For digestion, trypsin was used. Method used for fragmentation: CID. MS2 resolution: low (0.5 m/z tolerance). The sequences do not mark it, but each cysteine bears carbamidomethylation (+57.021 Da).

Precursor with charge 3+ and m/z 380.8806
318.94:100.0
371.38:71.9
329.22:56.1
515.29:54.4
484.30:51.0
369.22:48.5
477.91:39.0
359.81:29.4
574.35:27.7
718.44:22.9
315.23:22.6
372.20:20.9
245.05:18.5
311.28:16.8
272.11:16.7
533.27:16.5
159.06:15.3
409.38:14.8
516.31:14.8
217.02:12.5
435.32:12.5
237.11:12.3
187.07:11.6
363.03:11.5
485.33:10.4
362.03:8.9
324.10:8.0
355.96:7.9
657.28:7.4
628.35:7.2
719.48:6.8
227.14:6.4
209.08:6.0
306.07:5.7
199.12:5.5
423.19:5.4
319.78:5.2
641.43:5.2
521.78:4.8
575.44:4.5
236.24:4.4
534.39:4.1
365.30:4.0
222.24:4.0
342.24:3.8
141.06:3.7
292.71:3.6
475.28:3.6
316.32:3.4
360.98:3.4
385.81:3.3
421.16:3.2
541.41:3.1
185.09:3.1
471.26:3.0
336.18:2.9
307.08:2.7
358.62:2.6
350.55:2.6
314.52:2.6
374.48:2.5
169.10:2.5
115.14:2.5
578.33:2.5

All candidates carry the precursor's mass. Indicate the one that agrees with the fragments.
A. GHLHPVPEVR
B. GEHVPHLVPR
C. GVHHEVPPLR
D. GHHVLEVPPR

B: GEHVPHLVPR. The number of matched b and y ions is 3 for A, 15 for B, 1 for C and 5 for D.

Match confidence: firm, 99%
What each peak is: {"272.11": "y2", "371.38": "y3", "484.30": "y4", "311.28": "y5++", "718.44": "y6", "359.81": "y6++", "409.38": "y7++", "477.91": "y8++", "318.94": "y8+++", "362.03": "y9+++", "187.07": "b2", "324.10": "b3", "423.19": "b4", "657.28": "b6", "329.22": "b6++", "385.81": "b7++", "435.32": "b8++", "533.27": "y9-H2O++", "169.10": "b2-H2O", "306.07": "b3-H2O", "159.06": "a2", "372.20": "y3 M+1", "485.33": "y4 M+1", "719.48": "y6 M+1"}